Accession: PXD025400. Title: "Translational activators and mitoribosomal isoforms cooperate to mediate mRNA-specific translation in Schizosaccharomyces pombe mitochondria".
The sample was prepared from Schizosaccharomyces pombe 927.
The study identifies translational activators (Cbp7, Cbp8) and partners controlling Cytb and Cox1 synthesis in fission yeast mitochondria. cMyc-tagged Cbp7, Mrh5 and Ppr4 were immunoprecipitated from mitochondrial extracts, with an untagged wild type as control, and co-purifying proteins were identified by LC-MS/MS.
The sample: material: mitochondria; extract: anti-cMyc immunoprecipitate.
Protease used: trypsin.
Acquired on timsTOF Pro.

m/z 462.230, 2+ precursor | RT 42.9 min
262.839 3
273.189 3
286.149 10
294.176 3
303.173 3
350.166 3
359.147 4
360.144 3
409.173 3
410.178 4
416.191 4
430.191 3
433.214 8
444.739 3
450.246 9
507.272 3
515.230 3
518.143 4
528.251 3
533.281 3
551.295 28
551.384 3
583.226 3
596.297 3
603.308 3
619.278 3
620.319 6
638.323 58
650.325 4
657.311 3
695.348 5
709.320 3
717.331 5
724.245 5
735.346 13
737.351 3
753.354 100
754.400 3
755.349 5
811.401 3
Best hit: GLDSTFQR
Confidence: 0.99
Also possible: none
Elemental formula: C39H62N12O14
Theoretical neutral mass: 922.4508 Da
Share of listed intensity explained: 69%
Cleavages seen: 5 of 7
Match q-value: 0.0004
Species: Schizosaccharomyces pombe
Precursor neutral mass: 922.445 Da
Order not fixed by the main ion series: G1-L2, Q7-R8
Ion assignments:
262.839 3 ?
273.189 3 ?
286.149 10 y2-NH3
294.176 3 ?
303.173 3 y2
350.166 3 ?
359.147 4 ?
360.144 3 ?
409.173 3 ?
410.178 4 ?
416.191 4 ?
430.191 3 ?
433.214 8 y3-NH3
444.739 3 ?
450.246 9 y3
507.272 3 ?
515.230 3 ?
518.143 4 ?
528.251 3 ?
533.281 3 y4-H2O
551.295 28 y4
551.384 3 ?
583.226 3 ?
596.297 3 ?
603.308 3 ?
619.278 3 ?
620.319 6 y5-H2O
638.323 58 y5
650.325 4 ?
657.311 3 ?
695.348 5 ?
709.320 3 ?
717.331 5 ?
724.245 5 ?
735.346 13 y6-H2O
737.351 3 ?
753.354 100 y6
754.400 3 ?
755.349 5 ?
811.401 3 ?